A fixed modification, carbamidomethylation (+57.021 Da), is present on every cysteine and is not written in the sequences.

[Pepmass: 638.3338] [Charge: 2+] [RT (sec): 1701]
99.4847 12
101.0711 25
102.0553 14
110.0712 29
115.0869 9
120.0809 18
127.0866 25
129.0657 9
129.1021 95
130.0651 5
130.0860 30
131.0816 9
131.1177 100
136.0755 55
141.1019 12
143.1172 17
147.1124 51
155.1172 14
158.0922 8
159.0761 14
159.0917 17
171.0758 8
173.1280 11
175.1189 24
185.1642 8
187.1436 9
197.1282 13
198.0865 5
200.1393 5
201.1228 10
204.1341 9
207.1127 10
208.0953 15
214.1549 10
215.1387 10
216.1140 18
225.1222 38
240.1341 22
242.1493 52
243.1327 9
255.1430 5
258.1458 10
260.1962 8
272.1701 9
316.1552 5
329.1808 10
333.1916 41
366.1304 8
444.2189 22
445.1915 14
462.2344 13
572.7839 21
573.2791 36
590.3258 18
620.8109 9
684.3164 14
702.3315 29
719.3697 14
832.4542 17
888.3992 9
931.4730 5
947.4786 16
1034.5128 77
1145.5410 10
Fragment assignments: {"y1": 147.1124, "y2": 333.1916, "y3": 462.2344, "y4": 590.3258, "y5": 719.3697, "y6": 832.4542, "y7": 947.4786, "y8": 1034.5128, "b2": 242.1493, "b3": 329.1808, "y1-H2O": 129.1021, "y1-NH3": 130.0860, "y3-H2O": 444.2189, "y9-NH3": 1145.5410, "y9-H2O^2": 572.7839, "y9-NH3^2": 573.2791, "b2-NH3": 225.1222, "a2": 214.1549, "internal-SDLE": 445.1915, "imm. Q": 101.0711, "imm. E": 102.0553, "imm. W": 159.0917}
Top hit: LQSDLEKEWK (confidence 99%)
PTMs: none
Calculated monoisotopic mass: 1274.6507 Da
Precursor mass error: +1.9 ppm
Bonds covered: 8 of 9
Source protein: Mitochondrial glycoprotein (PTTT1_LOCUS15281, A0A8J9S440)
Measured neutral mass: 1274.653 Da
Order not shown by the fragments: L1-Q2

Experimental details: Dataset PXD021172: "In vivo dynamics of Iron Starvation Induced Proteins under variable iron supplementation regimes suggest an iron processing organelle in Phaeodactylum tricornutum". Sample organism: Phaeodactylum tricornutum. Sample conditions: material: cells. Digestion protease: trypsin. Spectra from Q Exactive Plus.